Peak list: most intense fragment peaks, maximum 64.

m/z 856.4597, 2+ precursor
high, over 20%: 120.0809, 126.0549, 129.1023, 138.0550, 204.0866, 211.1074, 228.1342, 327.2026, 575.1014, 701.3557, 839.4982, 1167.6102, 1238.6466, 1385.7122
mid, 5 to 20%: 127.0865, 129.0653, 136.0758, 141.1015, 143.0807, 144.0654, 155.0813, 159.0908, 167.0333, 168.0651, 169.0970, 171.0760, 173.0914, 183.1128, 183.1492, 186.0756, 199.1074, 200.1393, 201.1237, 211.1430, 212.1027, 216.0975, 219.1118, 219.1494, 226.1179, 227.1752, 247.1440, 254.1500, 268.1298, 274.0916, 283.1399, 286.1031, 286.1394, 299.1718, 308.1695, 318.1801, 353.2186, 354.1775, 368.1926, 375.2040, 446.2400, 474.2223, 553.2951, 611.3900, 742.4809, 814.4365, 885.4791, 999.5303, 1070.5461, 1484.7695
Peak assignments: y7 = 701.3557; y8 +L = 814.4365; y9 +A = 885.4791; y10 +N = 999.5303; y11 +A = 1070.5461; y12 +P = 1167.6102; y13 +A = 1238.6466; y14 +F = 1385.7122; y15 +V = 1484.7695; b2 +VQ = 228.1342; b3 +V = 327.2026; y2-H2O = 143.0807; b2-NH3 = 211.1074; a2 = 200.1393; internal PAN = 283.1399; internal NAL = 299.1718; internal VFA = 318.1801; internal ALPA = 353.2186; internal APAN = 354.1775; internal QVF = 375.2040; internal QVFA = 446.2400; Imm-F = 120.0809
Best hit: VQVFAPANALPARSEAA
Estimated probability: 99%
Chemical formula: C76H122N22O23 | Calculated monoisotopic mass: 1710.9053 Da | Mass error: -0.3 ppm | Matched intensity: 43% | Source protein: Phosphoinositide-3-kinase-interacting protein 1 (PIK3IP1, Q96FE7) | Protein's organism: Homo sapiens | Precursor neutral mass: 1710.905 Da

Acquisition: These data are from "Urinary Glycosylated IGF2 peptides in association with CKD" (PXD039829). The sample under study is from Homo sapiens. Sample details: material: urine; method: CE-MS/MS, Orbitrap Velos, positive mode, HCD. A protease was not used on the sample before the peptides were measured.